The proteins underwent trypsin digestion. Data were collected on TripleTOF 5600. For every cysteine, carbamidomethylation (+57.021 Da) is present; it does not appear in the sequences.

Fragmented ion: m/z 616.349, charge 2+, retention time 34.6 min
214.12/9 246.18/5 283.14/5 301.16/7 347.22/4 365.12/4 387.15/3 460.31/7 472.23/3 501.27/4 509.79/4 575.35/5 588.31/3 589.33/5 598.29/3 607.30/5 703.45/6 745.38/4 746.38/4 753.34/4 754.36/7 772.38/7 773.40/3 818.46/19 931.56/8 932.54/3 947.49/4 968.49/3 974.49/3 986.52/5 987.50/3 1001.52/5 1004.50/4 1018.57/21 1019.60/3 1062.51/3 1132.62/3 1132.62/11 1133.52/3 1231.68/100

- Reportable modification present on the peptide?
  Modifications to report: none.

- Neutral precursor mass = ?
  In daltons, 1230.683, from (m/z − 1.00728) × 2.

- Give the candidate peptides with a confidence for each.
  VNSIDKDLTVK (99%)

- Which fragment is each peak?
  246.18: y2+; 347.22: y3+; 460.31: y4+; 575.35: y5+; 703.45: y6+; 818.46: y7+; 931.56: y8+; 1018.57: y9+; 509.79: y9++; 1132.62: y10+; 214.12: b2+; 301.16: b3+; 772.38: b7+; 986.52: b9+; 501.27: y9-NH3++; 283.14: b3-H2O+; 754.36: b7-H2O+; 968.49: b9-H2O+; 1231.68: p+

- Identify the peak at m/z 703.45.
  The peak at m/z 703.45 is assigned to y6+, which represents the last 6 residues (KDLTVK), charge 1+.

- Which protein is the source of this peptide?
  Complement C3 (c3, P98093), residues 1299 to 1309 (not unique: other genes encoding it, 5).

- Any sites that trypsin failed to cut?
  The number of missed sites is 1: after K6.

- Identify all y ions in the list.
  y2, y3, y4, y5, y6, y7, y8, y9 and y10.